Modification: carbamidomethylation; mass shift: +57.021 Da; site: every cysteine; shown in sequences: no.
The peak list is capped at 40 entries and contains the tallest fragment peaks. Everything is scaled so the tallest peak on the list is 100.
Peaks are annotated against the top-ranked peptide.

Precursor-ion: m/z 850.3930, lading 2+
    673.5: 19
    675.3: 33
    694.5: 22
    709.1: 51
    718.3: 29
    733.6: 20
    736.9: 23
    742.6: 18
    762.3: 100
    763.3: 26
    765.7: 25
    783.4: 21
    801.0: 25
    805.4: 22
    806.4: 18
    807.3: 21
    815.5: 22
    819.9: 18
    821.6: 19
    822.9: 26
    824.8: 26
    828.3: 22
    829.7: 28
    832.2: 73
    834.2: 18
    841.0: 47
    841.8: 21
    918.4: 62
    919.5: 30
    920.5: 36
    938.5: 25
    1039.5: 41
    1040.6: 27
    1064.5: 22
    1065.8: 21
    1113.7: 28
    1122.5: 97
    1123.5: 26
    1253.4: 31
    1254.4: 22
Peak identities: y8 = 762.3 | y12 = 1122.5 | y10 = 918.4 | y14^2+ = 709.1 | y7 = 675.3 | y13 = 1253.4 | y10 13C = 919.5 | y8 13C = 763.3 | y12 13C = 1123.5 | b9 = 938.5 | b11-18 = 1064.5 | y13 13C = 1254.4
Likeliest peptide: GLLYMGM[+15.9949]GVSGGEEGAR - 0.99
Mods: oxidation on M7 | Molecular formula: C70H114N20O25S2 | Mass error: +0.5 ppm | Cleavages seen: 6 of 16 | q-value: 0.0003

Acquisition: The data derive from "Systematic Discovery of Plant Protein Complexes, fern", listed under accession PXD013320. The sample was obtained from Ceratopteris richardii. Experimental condition: run type: fraction series; material: frond extract; extract: native extract, size exclusion chromatography. Digested with trypsin. Which instrument? Orbitrap Fusion. Low-resolution MS/MS; allow 0.5 m/z on fragment masses.